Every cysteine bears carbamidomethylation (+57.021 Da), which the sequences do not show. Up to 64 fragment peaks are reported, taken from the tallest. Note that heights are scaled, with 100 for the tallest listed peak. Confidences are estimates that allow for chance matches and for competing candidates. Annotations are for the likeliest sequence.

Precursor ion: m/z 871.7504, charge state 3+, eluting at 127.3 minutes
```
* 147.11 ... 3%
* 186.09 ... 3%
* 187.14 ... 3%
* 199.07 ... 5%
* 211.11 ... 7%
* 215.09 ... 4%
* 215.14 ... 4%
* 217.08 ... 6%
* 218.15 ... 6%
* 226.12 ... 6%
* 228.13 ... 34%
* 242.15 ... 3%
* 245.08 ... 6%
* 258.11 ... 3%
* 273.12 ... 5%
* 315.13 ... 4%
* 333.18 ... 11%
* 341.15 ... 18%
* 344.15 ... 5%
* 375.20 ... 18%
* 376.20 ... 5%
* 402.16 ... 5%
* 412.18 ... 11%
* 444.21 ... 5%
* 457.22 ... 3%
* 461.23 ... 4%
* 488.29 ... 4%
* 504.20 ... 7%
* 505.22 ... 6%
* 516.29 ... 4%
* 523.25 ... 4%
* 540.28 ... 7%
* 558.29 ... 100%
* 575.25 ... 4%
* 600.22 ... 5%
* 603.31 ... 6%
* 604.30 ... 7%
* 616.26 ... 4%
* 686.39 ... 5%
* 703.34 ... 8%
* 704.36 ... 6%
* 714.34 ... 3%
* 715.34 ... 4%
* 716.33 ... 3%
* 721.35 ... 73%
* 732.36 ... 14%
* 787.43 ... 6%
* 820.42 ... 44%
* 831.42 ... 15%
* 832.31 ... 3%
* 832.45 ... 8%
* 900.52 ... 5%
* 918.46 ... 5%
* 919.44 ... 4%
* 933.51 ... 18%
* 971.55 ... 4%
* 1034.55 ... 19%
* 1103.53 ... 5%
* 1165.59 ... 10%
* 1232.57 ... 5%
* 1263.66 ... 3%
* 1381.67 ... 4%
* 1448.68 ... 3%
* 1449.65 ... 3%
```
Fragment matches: 147.11 y1 +K, 218.15 y2 +A, 333.18 y3 +D, 461.23 y4 +Q, 558.29 y5 +P, 721.35 y6 +Y, 820.42 y7 +V, 933.51 y8 +L, 1034.55 y9 +T, 1165.59 y10 +M, 1381.67 y12 +SE, 228.13 b2 +VQ, 375.20 b3 +F, 488.29 b4 +L, 603.31 b5 +D, 732.36 b6 +E, 831.42 b7 +V, 918.46 b8 +S, 1103.53 b10 +GQ, 1232.57 b11 +E, 444.21 y4-NH3, 540.28 y5-H2O, 703.34 y6-H2O, 211.11 b2-NH3, 714.34 b6-H2O, 704.36 a6, 186.09 int GQ, 187.14 int TL-CO, 199.07 int ES-H2O, 215.14 int TL, 217.08 int ES, 226.12 int PQ, 245.08 int DE, 258.11 int QE, 273.12 int SGQ, 315.13 int GQE, 341.15 int PQD, 344.15 int DEV, 402.16 int SGQE, 412.18 int PQDA
Proposed sequence: VQFLDEVSGQESEMTLVYPQDAK
Conf.: 99%
Modified residues: none; Chemical formula: C114H177N27O41S; Taxon: Bdellovibrio bacteriovorus; Observed mass: 2612.229 Da

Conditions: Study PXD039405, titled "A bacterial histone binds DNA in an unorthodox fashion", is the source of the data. Conditions of this sample: organism: Bdellovibrio bacteriovorus; material: cells; extract: whole cell extract; method: Q Exactive, HCD, 120 min gradient. Enzyme: trypsin. Fragment ions were generated by HCD.